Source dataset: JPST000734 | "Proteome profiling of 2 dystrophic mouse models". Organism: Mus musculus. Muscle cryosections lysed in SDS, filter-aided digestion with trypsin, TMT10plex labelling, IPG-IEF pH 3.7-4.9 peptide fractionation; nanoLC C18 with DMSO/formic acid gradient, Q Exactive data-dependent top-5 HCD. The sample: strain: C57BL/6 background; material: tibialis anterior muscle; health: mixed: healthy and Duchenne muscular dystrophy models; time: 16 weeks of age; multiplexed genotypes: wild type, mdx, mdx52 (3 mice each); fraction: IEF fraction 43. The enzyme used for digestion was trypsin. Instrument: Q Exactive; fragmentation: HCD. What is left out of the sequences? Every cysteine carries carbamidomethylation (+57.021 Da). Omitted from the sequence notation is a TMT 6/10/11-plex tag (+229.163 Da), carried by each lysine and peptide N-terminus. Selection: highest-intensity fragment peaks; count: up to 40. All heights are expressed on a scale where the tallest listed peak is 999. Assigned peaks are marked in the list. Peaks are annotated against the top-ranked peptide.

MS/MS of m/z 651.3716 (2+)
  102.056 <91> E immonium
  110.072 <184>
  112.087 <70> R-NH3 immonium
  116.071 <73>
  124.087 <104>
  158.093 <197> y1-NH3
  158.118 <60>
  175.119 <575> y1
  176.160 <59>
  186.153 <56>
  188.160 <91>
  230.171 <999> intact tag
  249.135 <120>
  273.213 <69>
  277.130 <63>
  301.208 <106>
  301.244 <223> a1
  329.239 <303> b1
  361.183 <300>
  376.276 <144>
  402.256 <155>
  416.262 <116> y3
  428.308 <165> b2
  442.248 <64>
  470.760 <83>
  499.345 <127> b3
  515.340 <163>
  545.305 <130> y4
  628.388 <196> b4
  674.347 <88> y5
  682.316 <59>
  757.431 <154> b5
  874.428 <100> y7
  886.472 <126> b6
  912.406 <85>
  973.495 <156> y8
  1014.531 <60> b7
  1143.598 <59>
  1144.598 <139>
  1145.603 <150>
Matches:
1) VVAEEEQLR (90%)
Mods: only the fixed ones
Chemical formula: C53[13C]4H97N14[15N]O19
Monoisotopic mass: 1300.7190 Da
Intensity explained: 62%
Bonds covered: 8 of 8
Source protein: Ryanodine receptor 1 (Ryr1, E9PZQ0)
Observed mass: 1300.729 Da
Order not shown by the fragments: none